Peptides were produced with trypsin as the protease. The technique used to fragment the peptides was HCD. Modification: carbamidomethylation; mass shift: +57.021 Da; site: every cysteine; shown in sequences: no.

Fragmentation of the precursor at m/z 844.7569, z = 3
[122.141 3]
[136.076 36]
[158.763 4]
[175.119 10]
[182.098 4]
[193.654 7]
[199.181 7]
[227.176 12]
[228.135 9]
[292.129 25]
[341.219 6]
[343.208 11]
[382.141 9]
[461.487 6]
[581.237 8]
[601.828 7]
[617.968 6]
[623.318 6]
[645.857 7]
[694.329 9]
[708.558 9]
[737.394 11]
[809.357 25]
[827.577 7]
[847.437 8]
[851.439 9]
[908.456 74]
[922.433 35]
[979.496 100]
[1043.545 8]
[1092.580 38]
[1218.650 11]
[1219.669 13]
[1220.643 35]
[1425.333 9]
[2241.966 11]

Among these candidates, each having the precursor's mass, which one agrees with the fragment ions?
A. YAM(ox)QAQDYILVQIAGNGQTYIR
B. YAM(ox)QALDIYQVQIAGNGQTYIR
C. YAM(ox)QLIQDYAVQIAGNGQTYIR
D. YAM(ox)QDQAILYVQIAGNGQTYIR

Answer B: YAM(ox)QALDIYQVQIAGNGQTYIR. Matched ions (b and y): 9 for A, 12 for B, 8 for C and 8 for D.

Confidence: almost certain
Peak assignments: 979.496: y9, 908.456: y8, 1092.580: y10, 136.076: imm. Y, 922.433: b8, 1220.643: y11, 809.357: b7, 292.129: int(YQ), 737.394: y6, 175.119: y1, 851.439: y7, 694.329: b6, 382.141: b3, 228.135: int(QV), 581.237: b5, 341.219: int(VQI)